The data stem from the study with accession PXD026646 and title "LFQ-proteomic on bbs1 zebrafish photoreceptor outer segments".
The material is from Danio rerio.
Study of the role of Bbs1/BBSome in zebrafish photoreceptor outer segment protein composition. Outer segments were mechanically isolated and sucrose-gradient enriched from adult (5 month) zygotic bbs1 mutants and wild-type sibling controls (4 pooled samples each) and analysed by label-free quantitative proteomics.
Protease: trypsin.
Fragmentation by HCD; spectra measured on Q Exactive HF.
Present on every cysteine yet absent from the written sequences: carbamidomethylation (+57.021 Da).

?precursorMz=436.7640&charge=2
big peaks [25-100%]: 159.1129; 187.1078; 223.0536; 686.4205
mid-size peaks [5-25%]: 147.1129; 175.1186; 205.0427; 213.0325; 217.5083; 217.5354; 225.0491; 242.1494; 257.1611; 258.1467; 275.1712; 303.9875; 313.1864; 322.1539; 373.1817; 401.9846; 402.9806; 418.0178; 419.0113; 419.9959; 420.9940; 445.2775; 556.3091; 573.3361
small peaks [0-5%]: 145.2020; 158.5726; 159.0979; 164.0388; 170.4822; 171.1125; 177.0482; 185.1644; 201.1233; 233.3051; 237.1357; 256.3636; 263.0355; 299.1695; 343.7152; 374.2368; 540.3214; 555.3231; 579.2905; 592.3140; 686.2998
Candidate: SVLQAVQK (65%); SVIQAVQK (35%)
These differ only by I and L, which have the same mass.
Assigned peaks for the leading candidate: y1 147.1129, y2 275.1712, y3 374.2368, y4 445.2775, y5 573.3361, y6 686.4205, y6^2+ 343.7152, b2 187.1078, y2-H2O 257.1611, y2-NH3 258.1467, y5-NH3 556.3091, a2 159.1129, internal AV 171.1125, internal LQ 242.1494, internal QAV 299.1695, internal LQA 313.1864